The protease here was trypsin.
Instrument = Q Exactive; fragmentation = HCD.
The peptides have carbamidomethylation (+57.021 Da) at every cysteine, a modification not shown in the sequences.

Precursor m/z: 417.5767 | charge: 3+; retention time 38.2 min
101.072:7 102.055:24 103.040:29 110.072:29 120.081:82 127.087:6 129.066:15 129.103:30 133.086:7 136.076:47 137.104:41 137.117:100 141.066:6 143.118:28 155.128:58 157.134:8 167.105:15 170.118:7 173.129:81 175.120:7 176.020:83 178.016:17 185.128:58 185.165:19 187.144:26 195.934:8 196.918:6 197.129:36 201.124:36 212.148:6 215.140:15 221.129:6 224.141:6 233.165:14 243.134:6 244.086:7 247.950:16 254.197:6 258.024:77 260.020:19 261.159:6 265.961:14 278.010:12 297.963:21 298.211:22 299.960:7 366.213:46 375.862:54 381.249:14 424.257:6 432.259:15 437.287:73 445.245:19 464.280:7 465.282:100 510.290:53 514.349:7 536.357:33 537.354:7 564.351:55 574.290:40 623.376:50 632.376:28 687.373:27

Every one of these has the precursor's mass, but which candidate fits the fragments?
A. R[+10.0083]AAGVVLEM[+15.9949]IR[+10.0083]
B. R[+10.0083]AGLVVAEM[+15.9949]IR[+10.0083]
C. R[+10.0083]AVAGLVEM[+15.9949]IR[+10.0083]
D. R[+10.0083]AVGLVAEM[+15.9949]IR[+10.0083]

Candidate A. Count of matched b and y ions: 8 for A, 4 for B, 5 for C and 4 for D.

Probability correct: 99%
Labelled peaks:
102.055 → immonium E
185.128 → y1
221.129 → b2-NH3
224.141 → b5-H2O++
298.211 → y2
366.213 → b4
381.249 → y3-CH4SO
437.287 → a5
445.245 → y3
465.282 → b5
510.290 → y4-CH4SO
536.357 → a6
564.351 → b6
574.290 → y4
623.376 → y5-CH4SO
687.373 → y5